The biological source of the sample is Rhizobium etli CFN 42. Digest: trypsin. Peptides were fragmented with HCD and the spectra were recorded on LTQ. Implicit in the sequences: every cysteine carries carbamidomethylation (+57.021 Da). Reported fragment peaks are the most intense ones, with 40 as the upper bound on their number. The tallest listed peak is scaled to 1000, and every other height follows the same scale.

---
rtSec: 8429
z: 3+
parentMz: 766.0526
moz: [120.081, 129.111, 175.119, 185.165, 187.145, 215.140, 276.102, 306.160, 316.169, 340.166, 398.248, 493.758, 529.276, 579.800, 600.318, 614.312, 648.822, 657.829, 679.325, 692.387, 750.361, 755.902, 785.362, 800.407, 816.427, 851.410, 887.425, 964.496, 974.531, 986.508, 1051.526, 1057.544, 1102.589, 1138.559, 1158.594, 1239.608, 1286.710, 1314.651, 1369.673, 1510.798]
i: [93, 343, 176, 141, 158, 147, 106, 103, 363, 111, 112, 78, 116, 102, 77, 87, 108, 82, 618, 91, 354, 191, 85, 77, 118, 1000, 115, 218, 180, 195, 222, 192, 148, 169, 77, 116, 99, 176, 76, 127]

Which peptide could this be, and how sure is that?
* VDFRPGQSVATSSITAPFEMR - 99%

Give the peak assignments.
mz,ion
175.119,y1
306.160,y2
679.325,y5
340.166,y5^2+
750.361,y6
851.410,y7
964.496,y8
1051.526,y9
1138.559,y10
1239.608,y11
800.407,b7
986.508,b9
493.758,b9^2+
1057.544,b10
529.276,b10^2+
1158.594,b11
579.800,b11^2+
614.312,b12-H2O^2+
1314.651,b13-H2O
657.829,b13-H2O^2+
187.145,IT-CO internal
215.140,IT internal
316.169,APF internal
120.081,imm. F